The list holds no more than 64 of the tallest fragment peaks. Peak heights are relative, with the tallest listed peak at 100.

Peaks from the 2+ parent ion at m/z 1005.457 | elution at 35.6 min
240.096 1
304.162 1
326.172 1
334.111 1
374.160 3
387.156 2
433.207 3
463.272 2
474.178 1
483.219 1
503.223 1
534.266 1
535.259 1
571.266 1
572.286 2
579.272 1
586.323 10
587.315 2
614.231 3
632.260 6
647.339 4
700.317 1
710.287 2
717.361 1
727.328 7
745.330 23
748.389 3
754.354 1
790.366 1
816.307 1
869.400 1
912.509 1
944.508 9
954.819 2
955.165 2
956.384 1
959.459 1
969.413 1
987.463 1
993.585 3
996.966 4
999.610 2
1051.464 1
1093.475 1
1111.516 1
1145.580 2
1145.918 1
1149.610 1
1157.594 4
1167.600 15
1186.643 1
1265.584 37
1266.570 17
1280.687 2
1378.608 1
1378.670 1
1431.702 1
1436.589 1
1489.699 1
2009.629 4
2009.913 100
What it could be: {"SSAQEEIPGS[Phospho]PVTLTEER": 0.99}
Modifications: phosphorylation on S10 | Calculated monoisotopic mass: 2008.8990 Da | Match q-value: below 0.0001 | Neutral mass: 2008.899 Da
What each peak is: y2 = 304.162, y3 = 433.207, y5 = 647.339, y6 = 748.389, y8 = 944.508, y9 = 1111.516, y11 = 1265.584, y12 = 1378.670, y13^2+ = 754.354, b6 = 632.260, b7 = 745.330, y11-H3PO4 = 1167.600, y12-H3PO4 = 1280.687, y13-H2O = 1489.699, b7-H2O = 727.328, precursor = 2009.913

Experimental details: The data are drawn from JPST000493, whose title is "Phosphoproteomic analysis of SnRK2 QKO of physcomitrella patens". Conditions of this sample: organism: Physcomitrella patens. The digest was prepared with trypsin. The mass spectrometer was TripleTOF 5600.